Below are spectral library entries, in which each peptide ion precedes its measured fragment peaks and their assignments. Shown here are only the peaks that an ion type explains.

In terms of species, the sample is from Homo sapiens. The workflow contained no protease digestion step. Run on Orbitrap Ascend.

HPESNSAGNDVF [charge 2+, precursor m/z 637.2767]
110.07[3] "imm(H)";
120.08[6] "imm(F)";
166.09[3] "y1";
172.07[3] "int. GN";
235.12[6] "b2";
265.15[4] "y2";
287.10[11] "int. GND";
346.15[4] "b3-H2O";
353.15[4] "b7-H2O^2";
358.14[4] "int. AGND";
386.17[3] "int. GNDV";
565.24[4] "b5";
634.26[5] "b6-H2O";
652.27[5] "b6";
705.30[7] "b7-H2O";
723.30[20] "b7";
780.33[4] "b8";
991.39[38] "b10-H2O";
1009.40[100] "b10";
1108.46[7] "b11"
Assignment confidence: 99%